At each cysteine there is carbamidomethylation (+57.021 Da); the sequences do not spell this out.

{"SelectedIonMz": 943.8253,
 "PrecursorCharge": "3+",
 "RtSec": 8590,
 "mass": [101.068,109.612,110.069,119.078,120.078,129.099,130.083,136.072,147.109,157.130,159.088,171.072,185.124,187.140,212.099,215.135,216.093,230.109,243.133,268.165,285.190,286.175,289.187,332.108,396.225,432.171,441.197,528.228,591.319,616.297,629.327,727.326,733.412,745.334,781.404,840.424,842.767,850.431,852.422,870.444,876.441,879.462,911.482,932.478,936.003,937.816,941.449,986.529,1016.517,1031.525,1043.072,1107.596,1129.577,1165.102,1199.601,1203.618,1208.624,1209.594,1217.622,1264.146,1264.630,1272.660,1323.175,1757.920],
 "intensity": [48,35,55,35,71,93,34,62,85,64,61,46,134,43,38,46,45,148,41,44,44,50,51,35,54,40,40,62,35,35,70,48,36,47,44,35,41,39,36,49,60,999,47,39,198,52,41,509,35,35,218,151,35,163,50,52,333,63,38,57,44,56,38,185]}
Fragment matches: 289.187 [y3 +AAK]; 629.327 [y7]; 781.404 [y15^2]; 1757.920 [y17 +PV]; 879.462 [y17^2]; 936.003 [y18^2 +I]; 986.529 [y19^2 +T]; 1043.072 [y20^2 +I]; 1107.596 [y21^2 +E]; 1165.102 [y22^2 +N[+0.9840]]; 1208.624 [y23^2 +S]; 1272.660 [y24^2 +Q]; 1323.175 [y25^2 +T]; 286.175 [b3 +LAT]; 616.297 [b6 +QSN[+0.9840]]; 745.334 [b7 +E]; 1129.577 [b21^2]; 1264.146 [y24-NH3^2]; 268.165 [b3-H2O]; 396.225 [b4-H2O]; 727.326 [b7-H2O]; 941.449 [b9-H2O]; 937.816 [parent-H2O^3]; 243.133 [EI internal]; 332.108 [SN[+0.9840]E internal]; 432.171 [TQSN[+0.9840] internal]
Best hit: LATQSN[+0.9840]EITIPVTFESRAQLGGPEAAK [near certain, 99%]
Molecular formula: C123H201N33O43 | Monoisotopic mass: 2828.4556 Da | Mass error: -0.5 ppm | Explained intensity: 64% | Backbone bonds with an ion: 13 of 26 | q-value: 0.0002 | Source protein: Heat shock protein beta-1 (HSPB1, P04792) | Taxon: Homo sapiens | Observed mass: 2828.454 Da | Order taken from the database: L1-A2, P11-V12, T13-L20, G22-E24, A25-K27

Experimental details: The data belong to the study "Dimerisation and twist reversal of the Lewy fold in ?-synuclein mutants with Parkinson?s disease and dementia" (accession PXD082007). Sample origin: Homo sapiens. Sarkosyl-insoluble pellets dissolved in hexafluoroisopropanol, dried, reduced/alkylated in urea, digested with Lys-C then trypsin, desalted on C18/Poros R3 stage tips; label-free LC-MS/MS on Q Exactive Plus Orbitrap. Conditions of this sample: material: brain; extract: sarkosyl-insoluble fraction; clinical group: Parkinson's disease; method: label-free LC-MS/MS, Q Exactive Plus. Cleaved with trypsin. Fragmentation = HCD.